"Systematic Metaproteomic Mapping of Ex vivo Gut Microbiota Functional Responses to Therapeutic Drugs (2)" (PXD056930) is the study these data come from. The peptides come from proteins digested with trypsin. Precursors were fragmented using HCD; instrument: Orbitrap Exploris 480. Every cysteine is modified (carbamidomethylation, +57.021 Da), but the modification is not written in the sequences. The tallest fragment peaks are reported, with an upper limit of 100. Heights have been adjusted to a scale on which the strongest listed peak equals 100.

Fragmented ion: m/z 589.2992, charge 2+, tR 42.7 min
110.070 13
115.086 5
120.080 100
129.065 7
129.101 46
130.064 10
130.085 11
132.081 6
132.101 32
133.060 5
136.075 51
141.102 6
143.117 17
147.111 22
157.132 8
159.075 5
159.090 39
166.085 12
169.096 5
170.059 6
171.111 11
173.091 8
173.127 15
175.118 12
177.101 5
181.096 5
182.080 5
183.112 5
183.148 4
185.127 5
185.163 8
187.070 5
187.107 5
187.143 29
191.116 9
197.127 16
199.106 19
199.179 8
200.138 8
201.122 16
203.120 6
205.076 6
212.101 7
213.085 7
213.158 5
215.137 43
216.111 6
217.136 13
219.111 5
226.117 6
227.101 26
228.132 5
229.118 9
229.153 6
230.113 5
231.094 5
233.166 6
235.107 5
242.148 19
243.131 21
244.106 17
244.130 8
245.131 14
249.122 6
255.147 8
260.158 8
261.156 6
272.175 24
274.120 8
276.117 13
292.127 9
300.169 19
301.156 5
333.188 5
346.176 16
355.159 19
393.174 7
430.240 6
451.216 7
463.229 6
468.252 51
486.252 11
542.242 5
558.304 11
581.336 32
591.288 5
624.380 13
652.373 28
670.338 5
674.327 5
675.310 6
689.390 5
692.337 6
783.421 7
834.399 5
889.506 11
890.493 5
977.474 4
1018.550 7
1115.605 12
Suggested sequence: WLYQTPEQI
Match confidence: 85%
Modifications: none
Chemical formula: C56H80N12O16
Calculated monoisotopic mass: 1176.5815 Da
Error: +2.0 ppm
Intensity explained: 22%
Backbone bonds with an ion: 6 of 8
Measured neutral mass: 1176.584 Da
Specificity: one end was not made by the enzyme
Order not fixed by the main ion series: W1-L2, P6-E7
Fragment assignments: [(132.101, "y1 +I"), (260.158, "y2 +Q"), (486.252, "y4 +PE"), (300.169, "b2 +WL"), (463.229, "b3 +Y"), (591.288, "b4 +Q"), (692.337, "b5 +T"), (242.148, "y2-H2O"), (243.131, "y2-NH3"), (674.327, "b5-H2O"), (675.310, "b5-NH3"), (272.175, "a2"), (355.159, "PEQ internal"), (393.174, "YQT internal"), (136.075, "immonium Y"), (159.090, "immonium W")]